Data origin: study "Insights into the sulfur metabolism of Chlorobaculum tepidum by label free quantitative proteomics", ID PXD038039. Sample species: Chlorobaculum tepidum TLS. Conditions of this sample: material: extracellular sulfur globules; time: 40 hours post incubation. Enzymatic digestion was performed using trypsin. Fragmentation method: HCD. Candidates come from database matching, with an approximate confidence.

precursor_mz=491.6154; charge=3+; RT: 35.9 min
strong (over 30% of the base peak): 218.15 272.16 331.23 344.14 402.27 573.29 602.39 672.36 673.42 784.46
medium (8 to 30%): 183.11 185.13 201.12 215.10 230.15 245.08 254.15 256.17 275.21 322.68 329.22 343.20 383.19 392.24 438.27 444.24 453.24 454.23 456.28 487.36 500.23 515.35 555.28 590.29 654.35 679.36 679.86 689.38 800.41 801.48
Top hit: TKVDEVQASLALAK, probability 0.99
PTMs: none; Theoretical neutral mass: 1471.8246 Da; Intensity explained: 80%; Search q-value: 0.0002; Protein match: Uncharacterized protein (CT1812, Q8KBH5); Location: 69-82
Interpreted peaks:
y2: 218.15
y3: 331.23
y4: 402.27
y5: 515.35
y6: 602.39
y7: 673.42
y8: 801.48
b2: 230.15
b3: 329.22
b4: 444.24
b5: 573.29
b6: 672.36
b7: 800.41
y2-NH3: 201.12
y8-NH3: 784.46
y8-H2O++: 392.24
b5-H2O: 555.28
b6-H2O: 654.35
internal-LA: 185.13
internal-VD: 215.10
internal-DE: 245.08
internal-ASL-H2O: 254.15
internal-ALA: 256.17
internal-ASL: 272.16
internal-KVD: 343.20
internal-VDE: 344.14